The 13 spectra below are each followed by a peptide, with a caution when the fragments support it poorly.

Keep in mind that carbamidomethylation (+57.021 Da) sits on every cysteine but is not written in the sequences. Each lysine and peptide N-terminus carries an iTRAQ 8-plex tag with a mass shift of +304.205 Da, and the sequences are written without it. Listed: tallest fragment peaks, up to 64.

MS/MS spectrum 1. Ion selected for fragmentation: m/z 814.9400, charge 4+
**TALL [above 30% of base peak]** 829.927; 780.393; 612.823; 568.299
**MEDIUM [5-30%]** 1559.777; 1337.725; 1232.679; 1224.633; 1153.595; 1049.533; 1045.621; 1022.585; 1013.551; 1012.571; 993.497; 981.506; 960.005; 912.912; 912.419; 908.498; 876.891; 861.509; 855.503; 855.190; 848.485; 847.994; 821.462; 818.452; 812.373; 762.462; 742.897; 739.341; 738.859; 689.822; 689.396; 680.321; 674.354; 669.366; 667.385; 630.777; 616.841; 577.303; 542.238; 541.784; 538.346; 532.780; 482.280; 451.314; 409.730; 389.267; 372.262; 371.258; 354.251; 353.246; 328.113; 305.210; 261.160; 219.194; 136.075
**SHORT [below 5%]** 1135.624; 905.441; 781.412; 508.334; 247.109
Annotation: 482.280 -> y4; 821.462 -> y7 +PEL; 908.498 -> y8 +S; 1135.624 -> y10 +NL; 1232.679 -> y11 +P; 616.841 -> y11 2+; 674.354 -> y12 2+ +D; 1559.777 -> y14 +PD; 780.393 -> y14 2+; 829.927 -> y15 2+ +V; 960.005 -> y17 2+ +FL; 818.452 -> b5; 981.506 -> b6 +Y; 1153.595 -> b8 +TA; 1224.633 -> b9 +A; 1337.725 -> b10 +L; 328.113 -> int PDD; 136.075 -> Imm-Y; 305.210 -> intact tag
Call: AAIEEYTAALFLVPDDPNLSPELHLGR at M+1
Conf.: 0.99

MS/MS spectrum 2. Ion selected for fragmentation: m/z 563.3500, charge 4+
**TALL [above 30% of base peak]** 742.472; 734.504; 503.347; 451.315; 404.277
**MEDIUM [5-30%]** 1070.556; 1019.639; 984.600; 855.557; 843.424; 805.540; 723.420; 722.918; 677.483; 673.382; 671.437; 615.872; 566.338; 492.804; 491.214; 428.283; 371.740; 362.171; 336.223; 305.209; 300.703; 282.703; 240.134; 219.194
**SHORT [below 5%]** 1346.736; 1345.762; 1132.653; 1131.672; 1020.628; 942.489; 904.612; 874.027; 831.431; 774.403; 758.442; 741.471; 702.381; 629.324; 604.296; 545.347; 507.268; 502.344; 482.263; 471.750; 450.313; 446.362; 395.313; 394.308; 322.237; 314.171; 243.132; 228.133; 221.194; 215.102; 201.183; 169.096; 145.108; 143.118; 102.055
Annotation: 451.315 -> y1 +K; 282.703 -> y2 2+ +I; 677.483 -> y3 +L; 734.504 -> y4 +G; 805.540 -> y5 +A; 904.612 -> y6 +V; 1019.639 -> y7 +D; 404.277 -> b1 +V; 503.347 -> b2 +V; 671.437 -> b4 +PA; 742.472 -> b5 +A; 855.557 -> b6 +L; 984.600 -> b7 +E; 1131.672 -> b8 +F; 1345.762 -> b10 +VD; 169.096 -> int PA; 215.102 -> int VD; 228.133 -> int VAG; 240.134 -> int PAA; 243.132 -> int LE; 314.171 -> int ALE; 362.171 -> int FVD; 491.214 -> int EFVD; 629.324 -> int PAALEF; 102.055 -> Imm-E; 305.209 -> intact tag
Call: VVPAALEFVDVAGLIK at M+1
Conf.: 0.99

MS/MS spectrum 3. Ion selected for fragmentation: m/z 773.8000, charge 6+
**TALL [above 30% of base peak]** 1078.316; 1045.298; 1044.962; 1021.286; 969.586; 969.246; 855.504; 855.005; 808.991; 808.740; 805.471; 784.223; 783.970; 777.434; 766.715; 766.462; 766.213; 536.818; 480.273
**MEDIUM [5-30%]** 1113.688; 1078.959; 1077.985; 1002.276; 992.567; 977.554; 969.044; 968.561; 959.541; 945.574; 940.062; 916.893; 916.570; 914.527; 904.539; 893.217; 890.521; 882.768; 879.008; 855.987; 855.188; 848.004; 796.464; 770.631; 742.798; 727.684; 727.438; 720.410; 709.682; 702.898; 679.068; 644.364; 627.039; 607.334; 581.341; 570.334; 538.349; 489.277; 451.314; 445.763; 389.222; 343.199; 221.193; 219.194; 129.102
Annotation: 451.314 -> y1 +K; 1113.688 -> y12 2+; 742.798 -> y12 3+; 855.188 -> y15 3+ +ISH; 916.570 -> y17 3+ +AI; 945.574 -> y18 3+ +S; 969.246 -> y19 3+ +A; 1002.276 -> y20 3+ +V; 1021.286 -> y21 3+ +G; 1044.962 -> y22 3+ +A; 1077.985 -> y23 3+ +V; 607.334 -> b3 +STN; 720.410 -> b4 +I; 777.434 -> b5 +G; 890.521 -> b6 +I; 977.554 -> b7 +S; 959.541 -> b7-H2O; 770.631 -> precursor-NH3 6+; 969.586 -> y19 3+ 13C; 1045.298 -> y22 3+ 13C; 1078.316 -> y23 3+ 13C
Call: STNIGISLASGVVAGVASAIISHPADTLLSKVNKK at M+2
Conf.: 0.90

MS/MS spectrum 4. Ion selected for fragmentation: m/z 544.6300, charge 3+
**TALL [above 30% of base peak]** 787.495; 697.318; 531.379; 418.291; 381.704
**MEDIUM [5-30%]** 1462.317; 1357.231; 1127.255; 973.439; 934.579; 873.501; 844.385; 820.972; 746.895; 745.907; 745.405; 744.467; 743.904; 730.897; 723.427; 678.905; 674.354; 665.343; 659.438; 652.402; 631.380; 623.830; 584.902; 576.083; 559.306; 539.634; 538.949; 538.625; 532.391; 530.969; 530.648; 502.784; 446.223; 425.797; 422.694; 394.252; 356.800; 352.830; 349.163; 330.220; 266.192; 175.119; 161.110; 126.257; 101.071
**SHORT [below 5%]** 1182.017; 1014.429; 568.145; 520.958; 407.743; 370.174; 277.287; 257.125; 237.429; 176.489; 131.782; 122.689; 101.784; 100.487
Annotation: 175.119 -> y1 +R; 697.318 -> y5; 349.163 -> y5 2+; 844.385 -> y6 +F; 422.694 -> y6 2+; 418.291 -> b1 +L; 531.379 -> b2 +L; 659.438 -> b3 +Q; 787.495 -> b4 +Q; 538.625 -> precursor-NH3 3+; 101.071 -> Imm-Q
Call: LLQQFPQCHR at M+1
Conf.: 0.99

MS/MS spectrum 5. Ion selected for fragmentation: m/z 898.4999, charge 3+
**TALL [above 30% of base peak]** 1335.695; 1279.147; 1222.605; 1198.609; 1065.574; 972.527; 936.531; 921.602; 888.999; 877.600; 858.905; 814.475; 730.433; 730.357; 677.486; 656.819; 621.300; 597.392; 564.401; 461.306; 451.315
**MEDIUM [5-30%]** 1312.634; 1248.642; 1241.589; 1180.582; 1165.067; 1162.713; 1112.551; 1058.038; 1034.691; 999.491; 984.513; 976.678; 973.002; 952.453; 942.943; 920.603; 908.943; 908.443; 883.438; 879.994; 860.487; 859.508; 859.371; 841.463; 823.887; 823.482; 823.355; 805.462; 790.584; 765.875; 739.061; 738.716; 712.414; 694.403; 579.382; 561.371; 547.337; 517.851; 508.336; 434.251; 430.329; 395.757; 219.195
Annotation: 451.315 -> y1 +K; 564.401 -> y2 +L; 677.486 -> y3 +L; 790.584 -> y4 +I; 877.600 -> y5 +S; 976.678 -> y6 +V; 1162.713 -> y8 +DA; 434.251 -> b1 +Q[Deamidated]; 883.438 -> b5; 984.513 -> b6 +T; 1112.551 -> b7 +Q; 1241.589 -> b8 +E; 1312.634 -> b9 +A
Call: Q[Deamidated]YSQATQEAFADAVSILLK at M+1
Conf.: 0.80

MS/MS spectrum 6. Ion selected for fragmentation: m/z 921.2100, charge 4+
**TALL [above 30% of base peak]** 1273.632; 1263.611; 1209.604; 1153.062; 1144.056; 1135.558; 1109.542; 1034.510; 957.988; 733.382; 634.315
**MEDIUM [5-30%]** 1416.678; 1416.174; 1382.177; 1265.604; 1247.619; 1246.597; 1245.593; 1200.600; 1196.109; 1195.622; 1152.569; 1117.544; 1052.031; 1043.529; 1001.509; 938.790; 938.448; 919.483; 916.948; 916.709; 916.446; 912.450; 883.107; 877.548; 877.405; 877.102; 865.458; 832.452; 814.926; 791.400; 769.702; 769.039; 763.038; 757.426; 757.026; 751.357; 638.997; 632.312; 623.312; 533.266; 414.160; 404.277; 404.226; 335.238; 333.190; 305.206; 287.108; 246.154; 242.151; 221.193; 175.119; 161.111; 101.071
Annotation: 175.119 -> y1 +R; 246.154 -> y2 +A; 333.190 -> y3 +S; 404.226 -> y4 +A; 533.266 -> y5 +E; 634.315 -> y6 +T; 733.382 -> y7 +V; 832.452 -> y8 +V; 919.483 -> y9 +S; 1034.510 -> y10 +D; 1135.558 -> y11 +T; 1263.611 -> y12 +Q; 632.312 -> y12 2+; 404.277 -> b1 +V; 865.458 -> b6; 757.426 -> b9 2+ +SEK; 814.926 -> b10 2+ +D; 957.988 -> b13 2+ +TNA; 1001.509 -> b14 2+ +S; 1052.031 -> b15 2+ +T; 1109.542 -> b16 2+ +D; 1153.062 -> b17 2+ +S; 1209.604 -> b18 2+ +I; 1273.632 -> b19 2+ +Q; 1117.544 -> y11-H2O; 1245.593 -> y12-H2O; 1246.597 -> y12-NH3; 623.312 -> y12-H2O 2+; 1043.529 -> b15-NH3 2+; 1144.056 -> b17-H2O 2+; 1200.600 -> b18-H2O 2+; 1416.174 -> b22-H2O 2+; 1416.678 -> b22-NH3 2+; 916.446 -> precursor-H2O 4+; 916.709 -> precursor-NH3 4+; 242.151 -> int IQ; 101.071 -> Imm-Q
Call: VSTGTDSEKDTNASTDSIQTDSVVTEASAR at M+1
Conf.: 0.99

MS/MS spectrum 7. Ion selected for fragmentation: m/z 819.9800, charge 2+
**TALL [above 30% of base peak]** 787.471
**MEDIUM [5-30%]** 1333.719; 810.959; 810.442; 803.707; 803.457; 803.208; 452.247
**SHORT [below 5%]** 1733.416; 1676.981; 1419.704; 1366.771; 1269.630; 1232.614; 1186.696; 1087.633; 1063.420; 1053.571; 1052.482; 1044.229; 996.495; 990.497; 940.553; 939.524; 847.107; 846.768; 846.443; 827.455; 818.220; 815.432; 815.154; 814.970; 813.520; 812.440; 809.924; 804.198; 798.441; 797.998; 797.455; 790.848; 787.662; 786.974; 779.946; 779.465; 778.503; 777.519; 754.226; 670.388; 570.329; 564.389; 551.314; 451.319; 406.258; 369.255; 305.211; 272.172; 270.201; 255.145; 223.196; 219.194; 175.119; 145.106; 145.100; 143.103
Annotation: 175.119 -> y1 +R; 272.172 -> y2 +P; 940.553 -> y8; 1087.633 -> y9 +F; 1186.696 -> y10 +V; 452.247 -> b1 +M[Oxidation]; 551.314 -> b2 +V; 939.524 -> b5 +FLQ; 1366.771 -> b9; 255.145 -> y2-NH3; 810.442 -> y7-NH3; 670.388 -> a3; 787.471 -> precursor-CH4SO 2+; 810.959 -> precursor-NH3 2+; 305.211 -> intact tag
Call: M[Oxidation]VFLQVQSLPR at M+1
Conf.: 0.99

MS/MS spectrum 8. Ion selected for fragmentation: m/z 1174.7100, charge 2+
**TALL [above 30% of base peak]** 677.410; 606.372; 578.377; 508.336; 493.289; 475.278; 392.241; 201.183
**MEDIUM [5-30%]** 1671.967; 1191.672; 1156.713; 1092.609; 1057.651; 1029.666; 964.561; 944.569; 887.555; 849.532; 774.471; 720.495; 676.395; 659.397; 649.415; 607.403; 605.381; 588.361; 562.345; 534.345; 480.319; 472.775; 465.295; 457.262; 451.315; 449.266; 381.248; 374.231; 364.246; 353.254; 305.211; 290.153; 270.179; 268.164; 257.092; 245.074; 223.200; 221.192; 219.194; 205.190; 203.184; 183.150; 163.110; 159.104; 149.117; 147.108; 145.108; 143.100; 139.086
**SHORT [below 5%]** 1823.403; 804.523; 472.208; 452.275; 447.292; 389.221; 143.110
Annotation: 451.315 -> y1 +K; 508.336 -> y2 +G; 607.403 -> y3 +V; 720.495 -> y4 +L; 849.532 -> y5 +E; 964.561 -> y6 +D; 1092.609 -> y8 +GA; 1191.672 -> y9 +V; 392.241 -> b1 +S; 493.289 -> b2 +T; 606.372 -> b3 +L; 677.410 -> b4 +A; 774.471 -> b5 +P; 887.555 -> b6 +L; 944.569 -> b7 +G; 1057.651 -> b8 +L; 1156.713 -> b9 +V; 475.278 -> b2-H2O; 588.361 -> b3-H2O; 659.397 -> b4-H2O; 364.246 -> a1; 465.295 -> a2; 578.377 -> a3; 649.415 -> a4; 245.074 -> int DE; 268.164 -> int PLG; 270.179 -> int GLV; 381.248 -> int PLGL; 305.211 -> intact tag
Call: STLAPLGLVVGADELVGK at M+1
Conf.: 0.99

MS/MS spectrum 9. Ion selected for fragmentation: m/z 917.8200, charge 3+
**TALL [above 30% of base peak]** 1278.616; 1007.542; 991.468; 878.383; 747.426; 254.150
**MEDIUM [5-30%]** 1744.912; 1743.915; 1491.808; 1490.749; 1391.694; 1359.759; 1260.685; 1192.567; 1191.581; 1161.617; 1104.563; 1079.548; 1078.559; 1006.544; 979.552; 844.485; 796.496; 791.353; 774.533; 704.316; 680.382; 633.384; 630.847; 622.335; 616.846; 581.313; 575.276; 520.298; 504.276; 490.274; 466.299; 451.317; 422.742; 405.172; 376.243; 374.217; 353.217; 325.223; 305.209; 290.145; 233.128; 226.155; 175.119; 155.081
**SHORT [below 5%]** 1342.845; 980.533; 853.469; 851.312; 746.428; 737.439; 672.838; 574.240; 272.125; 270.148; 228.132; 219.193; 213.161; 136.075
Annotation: 175.119 -> y1 +R; 290.145 -> y2 +D; 405.172 -> y3 +D; 575.276 -> y5 +GI; 704.316 -> y6 +E; 791.353 -> y7 +S; 878.383 -> y8 +S; 991.468 -> y9 +L; 1104.563 -> y10 +L; 1191.581 -> y11 +S; 1278.616 -> y12 +S; 1391.694 -> y13 +I; 1490.749 -> y14 +V; 1743.915 -> y17 +PGV; 376.243 -> b1 +A; 520.298 -> b3 +GS; 633.384 -> b4 +I; 747.426 -> b5 +N; 844.485 -> b6 +P; 1007.542 -> b7 +Y; 1161.617 -> b9 +PG; 1260.685 -> b10 +V; 1359.759 -> b11 +V; 979.552 -> a7; 155.081 -> int PG; 213.161 -> int VI; 228.132 -> int IN; 254.150 -> int PGV; 353.217 -> int PGVV; 466.299 -> int PGVVI; 136.075 -> Imm-Y; 305.209 -> intact tag; 1744.912 -> y17 13C
Call: AGSINPYPGVVISSLLSSEGIDDR at M+1
Conf.: 0.99

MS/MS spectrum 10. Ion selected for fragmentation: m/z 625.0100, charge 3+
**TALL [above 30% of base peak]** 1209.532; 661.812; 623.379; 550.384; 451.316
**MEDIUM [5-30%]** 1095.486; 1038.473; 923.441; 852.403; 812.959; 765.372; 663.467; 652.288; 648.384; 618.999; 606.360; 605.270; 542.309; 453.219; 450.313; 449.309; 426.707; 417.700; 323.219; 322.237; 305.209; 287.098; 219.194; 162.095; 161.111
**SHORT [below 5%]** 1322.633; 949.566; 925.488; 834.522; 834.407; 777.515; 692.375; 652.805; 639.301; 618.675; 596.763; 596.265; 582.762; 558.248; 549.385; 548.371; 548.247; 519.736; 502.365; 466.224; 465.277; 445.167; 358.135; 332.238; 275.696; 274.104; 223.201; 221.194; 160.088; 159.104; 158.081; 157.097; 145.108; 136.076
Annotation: 451.316 -> y1 +K; 550.384 -> y2 +V; 275.696 -> y2 2+; 663.467 -> y3 +I; 332.238 -> y3 2+; 1209.532 -> b9; 618.999 -> precursor-NH3 3+; 274.104 -> int SAD; 305.209 -> intact tag
Call: CGELSADGN[Deamidated]IVK at M+1
Conf.: 0.65
Not ruled out: CGELSADGNIVK at M+2 (prob. 0.25)
The 1 Da shift has two readings: isotope or deamidation.

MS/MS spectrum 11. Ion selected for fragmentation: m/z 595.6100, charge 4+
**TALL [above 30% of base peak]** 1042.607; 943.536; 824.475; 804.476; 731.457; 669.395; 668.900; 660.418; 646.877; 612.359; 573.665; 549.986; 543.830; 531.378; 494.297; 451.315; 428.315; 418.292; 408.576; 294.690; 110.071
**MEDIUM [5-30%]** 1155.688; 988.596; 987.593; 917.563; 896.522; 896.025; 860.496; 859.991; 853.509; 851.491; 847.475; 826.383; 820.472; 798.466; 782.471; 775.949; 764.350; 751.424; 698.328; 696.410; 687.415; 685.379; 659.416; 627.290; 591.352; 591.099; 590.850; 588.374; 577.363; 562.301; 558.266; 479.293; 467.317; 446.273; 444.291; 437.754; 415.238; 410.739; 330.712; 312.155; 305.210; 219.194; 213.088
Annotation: 451.315 -> y1 +K; 588.374 -> y2 +H; 294.690 -> y2 2+; 659.416 -> y3 +A; 437.754 -> y5 2+ +SQ; 987.593 -> y6 +I; 494.297 -> y6 2+; 543.830 -> y7 2+ +V; 612.359 -> y8 2+ +H; 408.576 -> y8 3+; 668.900 -> y9 2+ +L; 446.273 -> y9 3+; 479.293 -> y10 3+ +V; 775.949 -> y11 2+ +D; 824.475 -> y12 2+ +P; 549.986 -> y12 3+; 859.991 -> y13 2+ +A; 573.665 -> y13 3+; 418.292 -> b1 +I; 531.378 -> b2 +L; 660.418 -> b3 +E; 731.457 -> b4 +A; 943.536 -> b6 +PD; 1042.607 -> b7 +V; 1155.688 -> b8 +L; 646.877 -> b9 2+ +H; 696.410 -> b10 2+ +V; 860.496 -> b13 2+ +ISQ; 851.491 -> b13-H2O 2+; 590.850 -> precursor-H2O 4+; 591.099 -> precursor-NH3 4+; 213.088 -> int PD; 312.155 -> int PDV; 110.071 -> Imm-H; 305.210 -> intact tag; 591.352 -> precursor-NH3 4+ 13C; 988.596 -> y6 13C
Call: ILEAPDVLHVISQAHK at M+1
Conf.: 0.99

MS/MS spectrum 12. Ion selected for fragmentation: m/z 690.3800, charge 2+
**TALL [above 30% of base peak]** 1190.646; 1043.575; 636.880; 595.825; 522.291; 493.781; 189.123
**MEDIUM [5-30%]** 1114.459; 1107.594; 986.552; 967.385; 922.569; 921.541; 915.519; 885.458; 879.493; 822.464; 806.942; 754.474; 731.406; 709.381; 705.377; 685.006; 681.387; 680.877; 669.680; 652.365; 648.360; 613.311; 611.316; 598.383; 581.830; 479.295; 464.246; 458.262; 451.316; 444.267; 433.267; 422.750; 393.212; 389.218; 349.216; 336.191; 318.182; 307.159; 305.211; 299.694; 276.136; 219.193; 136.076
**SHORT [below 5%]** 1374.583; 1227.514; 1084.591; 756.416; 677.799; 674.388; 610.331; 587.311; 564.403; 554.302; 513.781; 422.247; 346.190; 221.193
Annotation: 189.123 -> y2 +LG; 336.191 -> y3 +F; 393.212 -> y4 +G; 464.246 -> y5 +A; 674.388 -> y7 +PL; 731.406 -> y8 +G; 433.267 -> b1 +Q; 648.360 -> b3 +SQ; 705.377 -> b4 +G; 915.519 -> b6 +PL; 986.552 -> b7 +A; 1043.575 -> b8 +G; 1190.646 -> b9 +F; 318.182 -> y3-H2O; 680.877 -> precursor-H2O 2+; 276.136 -> int AGF; 389.218 -> int LAGF; 305.211 -> intact tag
Call: QSQGPLAGFLG at M+1
Conf.: 0.99

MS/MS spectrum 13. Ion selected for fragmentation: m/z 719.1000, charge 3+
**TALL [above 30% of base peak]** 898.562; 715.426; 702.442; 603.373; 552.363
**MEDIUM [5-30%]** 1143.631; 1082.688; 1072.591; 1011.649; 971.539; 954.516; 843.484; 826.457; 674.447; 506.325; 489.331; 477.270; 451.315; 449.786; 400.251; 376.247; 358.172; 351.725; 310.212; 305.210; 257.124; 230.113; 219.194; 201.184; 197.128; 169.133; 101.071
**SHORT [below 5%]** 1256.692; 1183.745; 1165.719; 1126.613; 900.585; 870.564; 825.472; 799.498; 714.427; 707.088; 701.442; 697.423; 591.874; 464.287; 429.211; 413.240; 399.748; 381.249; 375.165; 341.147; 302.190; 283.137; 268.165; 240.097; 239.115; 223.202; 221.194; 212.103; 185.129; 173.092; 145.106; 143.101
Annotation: 451.315 -> y1 +K; 552.363 -> y2 +T; 715.426 -> y3 +Y; 843.484 -> y4 +Q; 971.539 -> y5 +Q; 1072.591 -> y6 +T; 1143.631 -> y7 +A; 1256.692 -> y8 +L; 376.247 -> b1 +A; 489.331 -> b2 +L; 603.373 -> b3 +N; 702.442 -> b4 +V; 799.498 -> b5 +P; 898.562 -> b6 +V; 1011.649 -> b7 +L; 1082.688 -> b8 +A; 1183.745 -> b9 +T; 697.423 -> y3-H2O; 825.472 -> y4-H2O; 826.457 -> y4-NH3; 413.240 -> y4-H2O 2+; 954.516 -> y5-NH3; 477.270 -> y5-H2O 2+; 1126.613 -> y7-NH3; 1165.719 -> b9-H2O; 674.447 -> a4; 870.564 -> a6; 169.133 -> int VP-CO; 173.092 -> int AT; 185.129 -> int LA; 197.128 -> int VP; 212.103 -> int TQ-H2O; 230.113 -> int TQ; 257.124 -> int QQ; 310.212 -> int PVL; 358.172 -> int TQQ; 381.249 -> int PVLA; 101.071 -> Imm-Q; 305.210 -> intact tag
Call: ALNVPVLATQQYTK at M+1
Conf.: 0.99

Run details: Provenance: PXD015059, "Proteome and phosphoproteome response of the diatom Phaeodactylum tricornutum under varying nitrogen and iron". Organism(s): Phaeodactylum tricornutum. The enzyme used for digestion was trypsin. The data come from LTQ Orbitrap Velos.